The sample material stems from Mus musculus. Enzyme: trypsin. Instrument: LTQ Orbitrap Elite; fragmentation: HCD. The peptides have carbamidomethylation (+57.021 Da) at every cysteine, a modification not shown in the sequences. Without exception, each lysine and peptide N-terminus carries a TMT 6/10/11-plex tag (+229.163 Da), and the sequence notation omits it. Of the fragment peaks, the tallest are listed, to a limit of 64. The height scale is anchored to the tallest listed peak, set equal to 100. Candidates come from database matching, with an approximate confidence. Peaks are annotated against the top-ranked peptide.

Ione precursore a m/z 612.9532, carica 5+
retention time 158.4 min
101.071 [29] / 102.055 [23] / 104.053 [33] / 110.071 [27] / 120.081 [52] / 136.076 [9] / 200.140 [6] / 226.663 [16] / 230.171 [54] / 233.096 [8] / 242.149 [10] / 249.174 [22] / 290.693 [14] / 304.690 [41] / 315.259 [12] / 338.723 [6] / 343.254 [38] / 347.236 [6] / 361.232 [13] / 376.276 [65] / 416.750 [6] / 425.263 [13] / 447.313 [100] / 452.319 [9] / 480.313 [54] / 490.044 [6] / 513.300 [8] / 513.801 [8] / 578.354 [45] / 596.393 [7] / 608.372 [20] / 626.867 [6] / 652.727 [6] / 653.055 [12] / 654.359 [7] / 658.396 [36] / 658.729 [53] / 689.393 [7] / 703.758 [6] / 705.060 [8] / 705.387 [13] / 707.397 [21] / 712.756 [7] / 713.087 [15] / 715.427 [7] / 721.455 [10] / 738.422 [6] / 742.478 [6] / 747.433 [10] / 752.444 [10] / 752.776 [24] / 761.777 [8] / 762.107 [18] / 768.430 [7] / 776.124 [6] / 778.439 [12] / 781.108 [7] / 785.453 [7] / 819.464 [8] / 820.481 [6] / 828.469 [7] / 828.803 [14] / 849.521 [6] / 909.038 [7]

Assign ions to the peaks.
101.071 immonium Q
102.055 immonium E
104.053 immonium M
110.071 immonium H
120.081 immonium F
136.076 immonium Y
230.171 cleaved tag
242.149 int QL
304.690 b3++
315.259 a1
343.254 b1
361.232 b4++
376.276 y1
416.750 b5-NH3++
425.263 b5++
447.313 y2
452.319 a2
480.313 b2
578.354 y3
608.372 b3
658.396 b13+++
658.729 b13+++ isotope
689.393 y4-H2O
705.060 y14+++
707.397 y4
712.756 b14+++
713.087 b14+++ isotope
721.455 b4
761.777 b15+++
762.107 b15+++ isotope
778.439 y5
785.453 b16+++
828.469 b17+++
828.803 b17+++ isotope
849.521 b5

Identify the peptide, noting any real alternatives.
LHQLQVPTKRPTDYFAEMAK (prob. 99%)

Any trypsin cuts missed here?
The count is 1, after K9.

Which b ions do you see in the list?
b1, b2, b3, b4, b5, b13, b14, b15, b16 and b17.

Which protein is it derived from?
Probable rRNA-processing protein EBP2 (Ebna1bp2, Q9D903), residues 123 to 142.

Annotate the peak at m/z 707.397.
Peak m/z 707.397 -> y4: the last 4 residues (EMAK), charge 1+.